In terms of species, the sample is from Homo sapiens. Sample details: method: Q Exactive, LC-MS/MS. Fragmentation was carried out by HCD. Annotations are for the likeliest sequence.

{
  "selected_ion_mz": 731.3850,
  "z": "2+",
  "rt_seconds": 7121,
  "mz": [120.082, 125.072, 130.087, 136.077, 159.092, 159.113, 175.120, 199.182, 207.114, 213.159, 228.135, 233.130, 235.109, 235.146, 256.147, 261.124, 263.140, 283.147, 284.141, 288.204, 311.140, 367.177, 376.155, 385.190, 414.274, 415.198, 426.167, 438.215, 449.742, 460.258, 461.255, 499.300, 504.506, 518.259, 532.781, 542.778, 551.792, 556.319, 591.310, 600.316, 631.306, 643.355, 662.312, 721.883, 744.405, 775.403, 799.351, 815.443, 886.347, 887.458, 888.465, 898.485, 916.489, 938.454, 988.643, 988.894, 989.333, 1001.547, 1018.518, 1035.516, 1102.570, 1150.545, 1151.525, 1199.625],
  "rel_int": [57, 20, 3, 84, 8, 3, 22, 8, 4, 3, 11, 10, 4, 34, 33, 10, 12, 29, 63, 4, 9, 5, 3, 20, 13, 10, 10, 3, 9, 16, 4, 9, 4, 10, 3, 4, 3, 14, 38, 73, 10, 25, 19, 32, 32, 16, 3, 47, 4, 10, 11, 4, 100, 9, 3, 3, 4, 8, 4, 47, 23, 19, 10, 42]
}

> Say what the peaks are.
175.120 = y1, 288.204 = y2, 499.300 = y5, 556.319 = y6, 643.355 = y7, 744.405 = y8, 815.443 = y9, 916.489 = y10, 1102.570 = y11, 551.792 = y11^2, 1199.625 = y12, 600.316 = y12^2, 263.140 = b2, 898.485 = y10-18, 449.742 = y10-18^2, 542.778 = y11-18^2, 591.310 = y12-18^2, 235.146 = a2, 228.135 = int(GGI), 256.147 = int(PW-28), 284.141 = int(PW), 367.177 = int(PWT-18), 385.190 = int(PWT), 136.077 = imm(Y), 159.092 = imm(W)

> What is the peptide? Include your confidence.
YVPWTATSGPGGIR
Reliability: secure, 99%